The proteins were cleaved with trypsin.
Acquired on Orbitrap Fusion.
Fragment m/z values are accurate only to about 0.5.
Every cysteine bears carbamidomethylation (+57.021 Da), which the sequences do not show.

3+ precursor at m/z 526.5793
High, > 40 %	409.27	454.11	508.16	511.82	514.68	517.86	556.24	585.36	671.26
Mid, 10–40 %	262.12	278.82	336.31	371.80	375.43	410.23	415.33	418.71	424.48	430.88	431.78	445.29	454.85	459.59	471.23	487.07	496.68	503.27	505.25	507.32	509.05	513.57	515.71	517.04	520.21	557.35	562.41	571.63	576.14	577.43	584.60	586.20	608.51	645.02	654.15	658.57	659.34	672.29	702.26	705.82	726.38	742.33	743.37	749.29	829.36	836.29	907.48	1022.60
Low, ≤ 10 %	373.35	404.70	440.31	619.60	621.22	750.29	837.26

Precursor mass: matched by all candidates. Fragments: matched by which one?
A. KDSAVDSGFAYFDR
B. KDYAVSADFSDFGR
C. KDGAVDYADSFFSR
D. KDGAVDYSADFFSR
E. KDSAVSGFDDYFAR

KDGAVDYSADFFSR, option D. b and y ions matched: 8 for A, 3 for B, 18 for C, 24 for D and 10 for E.

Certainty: 99%
Labelled peaks: b10++ at 511.82 | y5 at 671.26 | y3 at 409.27 | b11++ at 585.36 | y4 at 556.24 | b9++ at 454.11 | y5 isotope at 672.29 | b9-H2O++ at 445.29 | b8++ at 418.71 | y6 at 742.33 | b7 at 749.29 | y2 at 262.12 | y7++ at 415.33 | y6++ at 371.80 | b8 at 836.29 | y3 isotope at 410.23 | b5 at 471.23 | y4 isotope at 557.35 | y8++ at 496.68 | y4++ at 278.82 | b13++ at 702.26 | b7++ at 375.43 | y5++ at 336.31 | y7 at 829.36 | y6 isotope at 743.37 | b7 isotope at 750.29 | b8 isotope at 837.26